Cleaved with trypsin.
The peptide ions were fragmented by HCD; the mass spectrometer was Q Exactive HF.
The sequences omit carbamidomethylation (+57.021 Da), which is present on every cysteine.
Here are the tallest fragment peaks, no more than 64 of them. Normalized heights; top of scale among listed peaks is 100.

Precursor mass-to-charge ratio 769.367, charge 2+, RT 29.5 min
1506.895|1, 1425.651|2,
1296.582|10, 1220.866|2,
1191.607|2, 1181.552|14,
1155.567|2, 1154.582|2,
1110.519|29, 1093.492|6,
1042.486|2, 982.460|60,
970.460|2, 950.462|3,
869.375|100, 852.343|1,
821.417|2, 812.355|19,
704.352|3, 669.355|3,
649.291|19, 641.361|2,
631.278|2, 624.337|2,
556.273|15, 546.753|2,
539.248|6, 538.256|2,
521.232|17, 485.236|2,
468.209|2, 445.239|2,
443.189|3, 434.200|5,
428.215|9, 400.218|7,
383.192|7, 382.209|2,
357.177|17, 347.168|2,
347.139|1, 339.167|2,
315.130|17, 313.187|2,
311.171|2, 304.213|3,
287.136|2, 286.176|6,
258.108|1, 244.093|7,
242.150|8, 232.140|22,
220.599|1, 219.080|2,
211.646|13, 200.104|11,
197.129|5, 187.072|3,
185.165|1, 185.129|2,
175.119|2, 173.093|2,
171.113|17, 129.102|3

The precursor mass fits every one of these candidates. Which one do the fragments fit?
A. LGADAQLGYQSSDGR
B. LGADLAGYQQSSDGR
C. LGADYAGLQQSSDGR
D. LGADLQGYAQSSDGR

(A)

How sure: 99%
Explained peaks:
  175.12 y1
  232.14 y2
  347.17 y3
  434.20 y4
  521.23 y5
  649.29 y6
  812.36 y7
  869.38 y8
  982.46 y9
  1110.52 y10
  1181.55 y11
  1296.58 y12
  171.11 b2
  242.15 b3
  357.18 b4
  428.22 b5
  556.27 b6
  669.36 b7
  631.28 y6-H2O
  852.34 y8-NH3
  1093.49 y10-NH3
  546.75 y10-H2O++
  339.17 b4-H2O
  539.25 b6-NH3
  400.22 a5
  641.36 a7
  187.07 int(AD)
  200.10 int(AQ)
  244.09 int(GAD)
  258.11 int(ADA)
  313.19 int(AQL)
  315.13 int(DAQ)